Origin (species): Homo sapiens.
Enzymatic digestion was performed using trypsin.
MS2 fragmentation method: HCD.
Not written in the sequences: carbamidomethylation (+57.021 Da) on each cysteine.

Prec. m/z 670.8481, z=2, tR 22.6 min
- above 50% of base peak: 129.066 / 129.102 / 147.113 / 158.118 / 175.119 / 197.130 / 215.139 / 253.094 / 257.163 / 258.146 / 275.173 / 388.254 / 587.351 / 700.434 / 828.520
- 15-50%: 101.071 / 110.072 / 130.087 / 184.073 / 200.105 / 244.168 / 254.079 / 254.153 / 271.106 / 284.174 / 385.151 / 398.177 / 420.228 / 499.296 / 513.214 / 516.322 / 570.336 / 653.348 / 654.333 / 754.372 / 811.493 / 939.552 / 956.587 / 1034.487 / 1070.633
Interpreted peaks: 147.113 [y_1 +K], 275.173 [y_2 +Q], 388.254 [y_3 +L], 516.322 [y_4 +Q], 587.351 [y_5 +A], 700.434 [y_6 +L], 271.106 [b_2 +[+42.0106]-NN], 385.151 [b_3 +N], 513.214 [b_4 +Q], 129.102 [y_1-H2O], 130.087 [y_1-NH3], 257.163 [y_2-H2O], 258.146 [y_2-NH3], 499.296 [y_4-NH3], 570.336 [y_5-NH3], 253.094 [b_2-H2O], 254.079 [b_2-NH3], 129.066 [a_1], 200.105 [int(AQ)], 101.071 [immonium Q]
Best hit: [+42.0106]-NNNQQLAQLQK
ID confidence: almost certain
Calculated monoisotopic mass: 1339.6844 Da
Precursor error: -2.1 ppm
Share of listed intensity explained: 55%
Backbone bonds with an ion: 9 of 10
Protein: Nck-associated protein 1 (NCKAP1, Q9Y2A7)
Taxon: Homo sapiens
Order not fixed by the main ion series: N1-N2